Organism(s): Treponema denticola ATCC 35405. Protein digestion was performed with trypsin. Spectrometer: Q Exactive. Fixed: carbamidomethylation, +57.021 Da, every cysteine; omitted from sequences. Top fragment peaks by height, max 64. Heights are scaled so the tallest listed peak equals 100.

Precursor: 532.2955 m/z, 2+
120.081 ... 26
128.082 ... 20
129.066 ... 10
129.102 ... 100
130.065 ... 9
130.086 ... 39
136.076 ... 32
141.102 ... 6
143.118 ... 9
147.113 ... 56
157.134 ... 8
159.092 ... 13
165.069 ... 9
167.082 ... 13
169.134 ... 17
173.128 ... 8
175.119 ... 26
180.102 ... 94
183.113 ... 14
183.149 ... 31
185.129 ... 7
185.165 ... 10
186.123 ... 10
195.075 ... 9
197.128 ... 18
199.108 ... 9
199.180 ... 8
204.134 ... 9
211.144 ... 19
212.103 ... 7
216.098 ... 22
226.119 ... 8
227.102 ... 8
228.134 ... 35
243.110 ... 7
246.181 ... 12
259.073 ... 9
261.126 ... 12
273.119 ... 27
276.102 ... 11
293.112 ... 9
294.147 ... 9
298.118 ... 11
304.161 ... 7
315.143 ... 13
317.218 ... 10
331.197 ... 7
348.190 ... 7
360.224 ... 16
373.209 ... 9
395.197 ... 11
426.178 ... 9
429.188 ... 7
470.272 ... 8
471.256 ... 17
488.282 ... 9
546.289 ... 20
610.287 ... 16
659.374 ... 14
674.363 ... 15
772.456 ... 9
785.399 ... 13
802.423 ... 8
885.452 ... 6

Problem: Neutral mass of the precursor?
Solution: First m/z − 1.00728, then × 2: 1062.576 Da.

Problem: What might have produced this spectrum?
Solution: GAVLISQTM[Oxidation]K [99%]

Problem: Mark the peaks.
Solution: [(129.102, "y1-H2O+"), (147.113, "y1+"), (130.086, "y1-NH3+"), (228.134, "b3+"), (546.289, "y5-CH4SO+"), (610.287, "y5+"), (659.374, "y6-CH4SO+"), (395.197, "y3+"), (129.066, "b2+"), (772.456, "y7-CH4SO+"), (294.147, "y2+"), (331.197, "y3-CH4SO+")]